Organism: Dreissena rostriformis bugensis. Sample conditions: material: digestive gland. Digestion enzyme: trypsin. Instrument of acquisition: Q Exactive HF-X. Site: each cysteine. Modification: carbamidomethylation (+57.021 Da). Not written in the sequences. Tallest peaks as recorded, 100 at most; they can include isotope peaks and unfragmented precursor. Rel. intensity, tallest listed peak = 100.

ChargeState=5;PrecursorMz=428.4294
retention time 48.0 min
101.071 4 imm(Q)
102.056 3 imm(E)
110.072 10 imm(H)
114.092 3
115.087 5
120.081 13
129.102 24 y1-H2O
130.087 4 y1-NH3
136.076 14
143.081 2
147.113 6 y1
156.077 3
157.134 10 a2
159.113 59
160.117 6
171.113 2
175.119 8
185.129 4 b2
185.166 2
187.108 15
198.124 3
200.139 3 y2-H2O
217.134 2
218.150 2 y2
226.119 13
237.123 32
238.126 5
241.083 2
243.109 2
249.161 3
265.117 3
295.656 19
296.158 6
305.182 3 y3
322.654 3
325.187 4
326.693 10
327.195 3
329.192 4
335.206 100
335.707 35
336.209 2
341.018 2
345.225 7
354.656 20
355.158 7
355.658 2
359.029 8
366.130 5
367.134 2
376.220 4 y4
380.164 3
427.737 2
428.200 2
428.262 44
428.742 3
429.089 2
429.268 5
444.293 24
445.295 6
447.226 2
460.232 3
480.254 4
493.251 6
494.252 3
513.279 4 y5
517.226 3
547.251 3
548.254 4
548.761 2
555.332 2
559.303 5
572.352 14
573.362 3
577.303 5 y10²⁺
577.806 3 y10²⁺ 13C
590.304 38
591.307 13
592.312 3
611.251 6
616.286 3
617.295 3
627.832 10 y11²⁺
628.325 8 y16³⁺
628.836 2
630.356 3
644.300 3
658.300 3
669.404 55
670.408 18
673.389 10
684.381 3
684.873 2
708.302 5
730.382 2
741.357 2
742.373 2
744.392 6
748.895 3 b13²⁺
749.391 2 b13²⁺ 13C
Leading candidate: LAAKEEELTQLK(fo)NEHASAK (very low, 30%); LAAKEEELT(fo)QLKNEHASAK (very low, 5%)
Localization is not certain.
Precursor neutral mass: 2137.111 Da